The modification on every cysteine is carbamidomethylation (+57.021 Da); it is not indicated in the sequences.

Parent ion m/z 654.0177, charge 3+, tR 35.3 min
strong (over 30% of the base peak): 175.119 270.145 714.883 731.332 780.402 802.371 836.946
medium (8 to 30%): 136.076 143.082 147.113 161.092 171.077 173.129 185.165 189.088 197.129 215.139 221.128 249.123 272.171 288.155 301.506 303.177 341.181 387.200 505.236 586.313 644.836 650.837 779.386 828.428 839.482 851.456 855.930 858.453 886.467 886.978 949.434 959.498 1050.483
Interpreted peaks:
| m/z | ion |
|---|---|
| 161.092 | a2 |
| 171.077 | b2-H2O |
| 175.119 | y1 |
| 189.088 | b2 |
| 270.145 | b3-H2O |
| 288.155 | b3 |
| 586.313 | y9(2+) |
| 650.837 | y10(2+) |
| 714.883 | y11(2+) |
| 780.402 | y12(2+) |
| 828.428 | y13-NH3(2+) |
| 836.946 | y13(2+) |
Top hit: STVIMKENLEELNQRR
Certainty: fairly confident, 90%
Modifications: none | Precursor mass error: +5.4 ppm | Bonds covered: 7 of 15 | Stretches of unproven order: S1-T2, N8-R15

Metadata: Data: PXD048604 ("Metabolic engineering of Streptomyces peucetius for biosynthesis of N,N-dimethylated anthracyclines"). The sample derives from Streptomyces peucetius subsp. caesius. The proteins were cleaved with trypsin. Run on Q Exactive HF, fragmented with HCD.